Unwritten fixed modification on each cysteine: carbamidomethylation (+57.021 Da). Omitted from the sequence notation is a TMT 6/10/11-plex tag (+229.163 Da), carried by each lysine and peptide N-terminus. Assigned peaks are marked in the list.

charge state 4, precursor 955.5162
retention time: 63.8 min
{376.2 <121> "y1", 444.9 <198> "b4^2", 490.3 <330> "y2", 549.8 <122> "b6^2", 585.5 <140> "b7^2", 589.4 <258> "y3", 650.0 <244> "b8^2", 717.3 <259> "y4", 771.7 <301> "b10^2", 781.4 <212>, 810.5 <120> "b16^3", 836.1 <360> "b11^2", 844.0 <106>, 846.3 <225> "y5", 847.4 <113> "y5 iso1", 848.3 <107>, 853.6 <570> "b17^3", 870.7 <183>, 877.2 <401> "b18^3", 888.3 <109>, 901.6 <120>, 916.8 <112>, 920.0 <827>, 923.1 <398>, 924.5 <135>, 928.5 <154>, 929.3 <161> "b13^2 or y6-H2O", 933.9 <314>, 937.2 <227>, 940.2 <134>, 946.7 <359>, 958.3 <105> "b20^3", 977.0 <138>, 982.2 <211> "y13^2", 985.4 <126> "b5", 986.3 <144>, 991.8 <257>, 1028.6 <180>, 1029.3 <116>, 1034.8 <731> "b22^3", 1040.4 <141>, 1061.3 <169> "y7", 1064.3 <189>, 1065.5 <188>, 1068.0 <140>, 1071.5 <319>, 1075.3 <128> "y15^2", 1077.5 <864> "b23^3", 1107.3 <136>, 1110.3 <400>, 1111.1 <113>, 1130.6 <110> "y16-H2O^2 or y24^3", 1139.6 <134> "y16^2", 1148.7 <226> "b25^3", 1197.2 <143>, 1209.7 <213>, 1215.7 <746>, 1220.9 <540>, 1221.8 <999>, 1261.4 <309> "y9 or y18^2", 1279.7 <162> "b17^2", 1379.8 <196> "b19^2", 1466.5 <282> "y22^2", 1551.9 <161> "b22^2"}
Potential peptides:
1) SLTKPLAENEEGEKQSEAENTEQVNK, confident, 99%
Calculated monoisotopic mass: 3818.0357 Da; Error: +0.0 ppm; Intensity explained: 48%; Source protein: Protein FAM114A2 (FAM114A2, Q9NRY5); Protein positions: 343-368; Protein's organism: Homo sapiens; Measured neutral mass: 3818.036 Da; Stretches of unproven order: S1-K4, N9-E10, G12-E13, K14-S16

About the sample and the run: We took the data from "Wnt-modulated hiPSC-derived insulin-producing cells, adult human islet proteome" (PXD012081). This one is from Homo sapiens. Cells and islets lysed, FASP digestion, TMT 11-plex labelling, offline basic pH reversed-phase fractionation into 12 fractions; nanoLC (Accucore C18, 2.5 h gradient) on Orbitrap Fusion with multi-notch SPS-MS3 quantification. Sample details: run type: fraction series; material: hiPSC-derived pancreatic endocrine cells and adult pancreatic islets (mixed in TMT pool); extract: basic pH reversed-phase peptide fraction. Enzyme: trypsin. Peptides were fragmented with CID and the spectra were recorded on Orbitrap Fusion. MS2 resolution: low (0.5 m/z tolerance).